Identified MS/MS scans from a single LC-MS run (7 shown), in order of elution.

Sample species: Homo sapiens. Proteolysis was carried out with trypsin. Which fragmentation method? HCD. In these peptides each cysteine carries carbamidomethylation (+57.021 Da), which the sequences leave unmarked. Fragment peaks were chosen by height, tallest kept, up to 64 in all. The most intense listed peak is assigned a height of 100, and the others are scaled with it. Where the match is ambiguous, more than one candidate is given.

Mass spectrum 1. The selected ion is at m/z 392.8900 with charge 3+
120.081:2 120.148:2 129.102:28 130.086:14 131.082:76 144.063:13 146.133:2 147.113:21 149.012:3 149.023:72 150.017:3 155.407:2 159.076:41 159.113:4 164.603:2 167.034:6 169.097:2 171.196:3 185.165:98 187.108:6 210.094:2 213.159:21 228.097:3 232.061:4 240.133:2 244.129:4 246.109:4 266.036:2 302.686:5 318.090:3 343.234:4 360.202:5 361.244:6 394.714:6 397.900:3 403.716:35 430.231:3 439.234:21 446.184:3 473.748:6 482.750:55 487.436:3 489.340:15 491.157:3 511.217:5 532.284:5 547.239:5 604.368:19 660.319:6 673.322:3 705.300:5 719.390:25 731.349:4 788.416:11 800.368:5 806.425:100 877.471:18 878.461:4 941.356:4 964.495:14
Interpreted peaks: 147.113: y1, 361.244: y3, 489.340: y4, 604.368: y5, 302.686: y5^2+, 719.390: y6, 360.202: y6^2+, 806.425: y7, 403.716: y7^2+, 439.234: y8^2+, 964.495: y9, 482.750: y9^2+, 532.284: y10^2+, 213.159: b2, 129.102: y1-18, 130.086: y1-17, 343.234: y3-18, 788.416: y7-18, 394.714: y7-18^2+, 430.231: y8-18^2+, 473.748: y9-18^2+, 185.165: a2, 131.082: internal SA-28, 159.076: internal SA, 159.113: internal VS-28, 169.097: internal VS-18, 187.108: internal VS, 228.097: internal SAS-18, 244.129: internal DK, 246.109: internal SAS, 446.184: internal SDDK
Leading candidate: LVSASDDKTLK [0.90]
Modifications: none; Calculated mass: 1175.6398 Da; Order not fixed by the main ion series: T9-L10

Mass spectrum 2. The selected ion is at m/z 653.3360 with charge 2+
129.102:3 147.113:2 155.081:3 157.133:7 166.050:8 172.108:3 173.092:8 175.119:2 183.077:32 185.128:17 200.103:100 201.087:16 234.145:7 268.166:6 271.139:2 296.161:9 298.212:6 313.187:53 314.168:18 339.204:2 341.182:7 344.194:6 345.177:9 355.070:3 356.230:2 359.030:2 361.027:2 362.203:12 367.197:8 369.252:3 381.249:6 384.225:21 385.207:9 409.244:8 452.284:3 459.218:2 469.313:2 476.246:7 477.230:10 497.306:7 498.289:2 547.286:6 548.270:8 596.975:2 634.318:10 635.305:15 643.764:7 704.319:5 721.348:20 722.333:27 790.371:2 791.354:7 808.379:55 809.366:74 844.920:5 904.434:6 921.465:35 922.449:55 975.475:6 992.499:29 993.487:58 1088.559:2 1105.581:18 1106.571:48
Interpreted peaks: 147.113: y1, 234.145: y2, 362.203: y3, 477.230: y4, 548.270: y5, 635.305: y6, 722.333: y7, 809.366: y8, 922.449: y9, 993.487: y10, 1106.571: y11, 200.103: b2, 313.187: b3, 384.225: b4, 497.306: b5, 129.102: y1-18, 344.194: y3-18, 345.177: y3-17, 459.218: y4-18, 704.319: y7-18, 791.354: y8-18, 904.434: y9-18, 975.475: y10-18, 1088.559: y11-18, 183.077: b2-17, 296.161: b3-17, 367.197: b4-17, 172.108: a2, 356.230: a4, 469.313: a5, 157.133: internal LA-28, 185.128: internal LA, 298.212: internal LAL
Leading candidate: AQLALSSSAN(deam)QSK [0.99]
Modifications: deamidation on N10; Calculated mass: 1304.6572 Da; Order not fixed by the main ion series: A1-Q2

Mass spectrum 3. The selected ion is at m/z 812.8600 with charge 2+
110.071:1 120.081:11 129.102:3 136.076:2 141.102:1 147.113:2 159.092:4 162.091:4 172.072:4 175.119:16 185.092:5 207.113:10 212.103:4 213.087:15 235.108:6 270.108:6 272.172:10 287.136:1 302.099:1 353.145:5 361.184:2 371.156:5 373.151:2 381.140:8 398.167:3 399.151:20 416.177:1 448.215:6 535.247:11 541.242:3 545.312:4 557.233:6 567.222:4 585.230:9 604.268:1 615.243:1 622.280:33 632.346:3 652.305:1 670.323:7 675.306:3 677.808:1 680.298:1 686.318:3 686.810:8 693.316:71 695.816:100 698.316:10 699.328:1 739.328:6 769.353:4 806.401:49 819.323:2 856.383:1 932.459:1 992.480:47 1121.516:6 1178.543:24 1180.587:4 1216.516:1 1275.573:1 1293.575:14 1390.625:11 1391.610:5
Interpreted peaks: 175.119: y1, 361.184: y3, 448.215: y4, 535.247: y5, 622.280: y6, 693.316: y7, 806.401: y8, 992.480: y9, 1121.516: y10, 1178.543: y11, 1293.575: y12, 1390.625: y13, 695.816: y13^2+, 739.328: y14^2+, 235.108: b2, 604.268: y6-18, 675.306: y7-18, 686.810: y13-18^2+, 615.243: b6-18, 207.113: a2, 185.092: internal SP, 213.087: internal PN(deam), 270.108: internal PN(deam)G, 302.099: internal N(deam)GE, 373.151: internal GEW, 399.151: internal PN(deam)GE, 585.230: internal PN(deam)GEW, 698.316: internal PN(deam)GEWL, 120.081: Imm-F, 159.092: Imm-W
Leading candidate: FSPN(deam)GEWLASSSADR [0.90]
Modifications: deamidation on N4; Calculated mass: 1623.7165 Da; Order not fixed by the main ion series: A13-D14

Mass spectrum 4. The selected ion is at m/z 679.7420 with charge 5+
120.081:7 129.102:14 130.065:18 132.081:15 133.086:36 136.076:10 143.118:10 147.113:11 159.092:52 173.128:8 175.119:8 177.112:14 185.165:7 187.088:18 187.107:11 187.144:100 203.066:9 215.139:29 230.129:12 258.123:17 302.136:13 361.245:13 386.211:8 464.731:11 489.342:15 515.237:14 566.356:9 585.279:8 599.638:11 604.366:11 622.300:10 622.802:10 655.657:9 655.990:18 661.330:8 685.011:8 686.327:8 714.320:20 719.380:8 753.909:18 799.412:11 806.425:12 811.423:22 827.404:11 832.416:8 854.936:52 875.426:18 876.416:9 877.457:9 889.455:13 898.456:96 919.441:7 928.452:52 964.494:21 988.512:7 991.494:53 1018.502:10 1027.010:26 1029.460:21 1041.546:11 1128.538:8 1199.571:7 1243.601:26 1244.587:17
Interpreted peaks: 147.113: y1, 361.245: y3, 489.342: y4, 604.366: y5, 806.425: y7, 877.457: y8, 964.494: y9, 753.909: y14^2+, 811.423: y15^2+, 854.936: y16^2+, 898.456: y17^2+, 991.494: y18^2+, 661.330: y18^3+, 1027.010: y19^2+, 685.011: y19^3+, 215.139: b2, 686.327: b6, 799.412: b7, 928.452: b8, 464.731: b8^2+, 1041.546: b9, 1243.601: b11, 622.300: b11^2+, 129.102: y1-18, 889.455: y17-18^2+, 1018.502: y19-17^2+, 187.144: a2, 187.107: internal VS, 203.066: internal SD, 230.129: internal AW-28, 258.123: internal AW, 302.136: internal SDV, 136.076: Imm-Y, 159.092: Imm-W, 622.802: b11^2+ 13C
Leading candidate: TLYGHNLEISDVAWSSDSSRLVSASDDKTLK [0.99]
Modifications: none; Calculated mass: 3393.6688 Da; Order not fixed by the main ion series: T1-L2, Y3-N6, S10-D11, S18-V22, S25-D26, T29-L30

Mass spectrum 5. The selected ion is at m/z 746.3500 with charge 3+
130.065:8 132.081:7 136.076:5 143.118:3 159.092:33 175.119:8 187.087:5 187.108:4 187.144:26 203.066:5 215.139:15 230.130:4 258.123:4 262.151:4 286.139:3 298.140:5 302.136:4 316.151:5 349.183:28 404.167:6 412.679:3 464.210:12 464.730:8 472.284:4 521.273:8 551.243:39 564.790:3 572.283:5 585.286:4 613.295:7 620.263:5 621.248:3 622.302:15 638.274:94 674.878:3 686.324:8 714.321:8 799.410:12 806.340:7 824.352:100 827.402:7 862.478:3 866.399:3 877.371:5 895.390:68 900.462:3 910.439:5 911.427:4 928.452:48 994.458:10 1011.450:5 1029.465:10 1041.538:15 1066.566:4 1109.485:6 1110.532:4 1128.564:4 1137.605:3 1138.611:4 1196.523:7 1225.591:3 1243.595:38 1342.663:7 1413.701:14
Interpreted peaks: 175.119: y1, 262.151: y2, 349.183: y3, 464.210: y4, 551.243: y5, 638.274: y6, 824.352: y7, 412.679: y7^2+, 895.390: y8, 994.458: y9, 1109.485: y10, 1196.523: y11, 215.139: b2, 572.283: b5, 686.324: b6, 799.410: b7, 928.452: b8, 464.730: b8^2+, 1041.538: b9, 521.273: b9^2+, 1128.564: b10, 564.790: b10^2+, 1243.595: b11, 622.302: b11^2+, 1342.663: b12, 1413.701: b13, 620.263: y6-18, 621.248: y6-17, 806.340: y7-18, 404.167: y7-17^2+, 910.439: b8-18, 911.427: b8-17, 1225.591: b11-18, 613.295: b11-18^2+, 187.144: a2, 900.462: a8, 203.066: internal SD, 230.130: internal AW-28, 258.123: internal AW, 286.139: internal DVA, 298.140: internal ISD-18, 302.136: internal SDV, 316.151: internal ISD, 136.076: Imm-Y, 159.092: Imm-W
Leading candidate: TLYGHNLEISDVAWSSDSSR [0.90]
Modifications: none; Calculated mass: 2236.0396 Da; Order not fixed by the main ion series: T1-L2, Y3-H5

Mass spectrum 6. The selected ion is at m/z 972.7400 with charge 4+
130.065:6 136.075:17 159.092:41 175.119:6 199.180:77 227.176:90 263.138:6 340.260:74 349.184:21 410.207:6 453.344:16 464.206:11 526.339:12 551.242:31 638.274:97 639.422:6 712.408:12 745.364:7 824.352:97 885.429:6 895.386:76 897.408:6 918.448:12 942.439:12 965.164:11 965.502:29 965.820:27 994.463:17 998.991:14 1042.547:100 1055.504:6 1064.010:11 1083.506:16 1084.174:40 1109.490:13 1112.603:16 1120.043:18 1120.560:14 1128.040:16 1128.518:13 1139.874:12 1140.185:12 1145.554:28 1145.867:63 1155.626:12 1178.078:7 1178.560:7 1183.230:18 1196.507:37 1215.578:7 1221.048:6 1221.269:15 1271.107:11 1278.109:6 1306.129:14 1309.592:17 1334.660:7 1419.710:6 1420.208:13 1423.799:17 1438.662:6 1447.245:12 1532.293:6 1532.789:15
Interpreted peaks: 175.119: y1, 349.184: y3, 464.206: y4, 551.242: y5, 638.274: y6, 824.352: y7, 895.386: y8, 994.463: y9, 1109.490: y10, 1196.507: y11, 1309.592: y12, 1083.506: y29^3+, 1183.230: y31^3+, 227.176: b2, 340.260: b3, 453.344: b4, 639.422: b5, 1447.245: b25^2+, 965.164: b25^3+, 1532.293: b27^2+, 199.180: a2, 526.339: internal IIIW, 136.075: Imm-Y, 159.092: Imm-W, 965.502: b25^3+ 13C, 1532.789: b27^2+ 13C
Leading candidate: LIIIWGAYDGKYEKTLYGHNLEISDVAWSSDSSR at M+1 [0.90]
Modifications: none; Calculated mass: 3885.9214 Da; Order not fixed by the main ion series: G6-E22

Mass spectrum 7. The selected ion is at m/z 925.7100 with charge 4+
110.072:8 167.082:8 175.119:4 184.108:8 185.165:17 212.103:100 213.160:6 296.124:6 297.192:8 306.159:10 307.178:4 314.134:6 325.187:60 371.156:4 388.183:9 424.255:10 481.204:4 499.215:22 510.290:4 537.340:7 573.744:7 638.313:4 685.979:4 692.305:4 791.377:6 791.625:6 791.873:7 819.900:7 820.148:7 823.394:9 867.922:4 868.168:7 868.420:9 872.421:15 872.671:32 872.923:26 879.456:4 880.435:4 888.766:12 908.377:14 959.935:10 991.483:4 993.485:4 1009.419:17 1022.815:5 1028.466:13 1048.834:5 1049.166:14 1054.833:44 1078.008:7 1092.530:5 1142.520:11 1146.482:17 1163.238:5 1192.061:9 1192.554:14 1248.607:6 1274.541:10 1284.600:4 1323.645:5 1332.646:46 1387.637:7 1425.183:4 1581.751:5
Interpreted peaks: 175.119: y1, 306.159: y2, 692.305: y5, 908.377: y7, 1009.419: y8, 1146.482: y9, 573.744: y9^2+, 1274.541: y10, 1387.637: y11, 959.935: y16^2+, 1028.466: y17^2+, 685.979: y17^3+, 1078.008: y18^2+, 1142.520: y19^2+, 1192.061: y20^2+, 1248.607: y21^2+, 1332.646: y23^2+, 888.766: y23^3+, 1425.183: y25^2+, 1581.751: y28^2+, 1054.833: y28^3+, 1092.530: y29^3+, 872.421: y31^4+, 213.160: b2, 424.255: b4, 537.340: b5, 1323.645: y23-18^2+, 185.165: a2, 184.108: internal PN-28, 212.103: internal PN, 296.124: internal PSE-18, 314.134: internal PSE, 325.187: internal IPN, 371.156: internal PSEG, 499.215: internal PSEGQ, 510.290: internal PALVE, 638.313: internal PNLPSE, 110.072: Imm-H, 872.671: y31^4+ 13C, 872.923: y31^4+ 13C2, 1192.554: y20^2+ 13C
Leading candidate: VIPNLPSEGQPALVEVHSMEALLQHTSEQEEMR at M+1 [0.90]
Modifications: none; Calculated mass: 3697.8080 Da; Order not fixed by the main ion series: V1-I2, P3-N4, P6-E8, G9-Q10, P11-A12, S18-L22, S27-E28, Q29-E31